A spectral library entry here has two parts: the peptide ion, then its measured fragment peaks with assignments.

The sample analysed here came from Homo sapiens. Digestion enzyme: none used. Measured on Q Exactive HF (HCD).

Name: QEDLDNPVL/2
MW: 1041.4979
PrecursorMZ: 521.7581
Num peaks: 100
74.061 6
84.045 9 imm. E-H2O
84.081 29
86.097 100 imm. L/I
87.056 17 imm. N
88.040 6 imm. D
91.058 2
101.071 7 a1
102.055 9 imm. E
110.072 10
120.081 6
129.102 27
132.102 39 y1
136.076 4
139.087 2
140.071 6
143.118 16
149.045 3
157.134 6
159.076 3
167.056 5
167.082 2
168.066 7
169.053 2
169.134 26
171.113 5
183.149 2
185.092 6
185.129 3
186.124 4
189.124 27
195.077 3
197.129 8
198.087 3
199.181 5
201.124 3
203.103 46
213.090 10
215.103 2
215.139 2
229.119 5
230.077 4
231.098 42
231.170 3 y2
241.082 6 b2-NH3
243.109 2
243.134 3
258.108 5 b2
281.052 2
299.062 7
299.209 2
301.059 7
301.127 3
301.151 2
302.208 2
310.104 2
328.188 3
328.223 5 y3
343.162 2 int(LDN)
346.975 2
355.126 2 b3-H2O
356.109 5 b3-NH3
373.135 5 b3
384.166 2
396.225 2
400.219 6
414.235 3
417.036 2
424.692 3
441.198 7
458.189 3 int(DLDN)
468.211 2 b4-H2O
469.193 7 b4-NH3
485.309 5
486.220 6 b4
487.181 2
513.304 16
555.240 3
566.209 3
570.326 2
583.236 9 b5-H2O
584.226 3 b5-NH3
598.394 3
601.247 13 b5
602.206 3
626.273 4
626.387 11
644.326 3
652.258 2
670.267 3
680.251 4
681.240 3
683.415 3
687.296 2 a6
697.279 19 b6-H2O
698.265 16 b6-NH3
701.419 8
715.290 45 b6
743.393 8
814.505 9
Posterior probability: 99%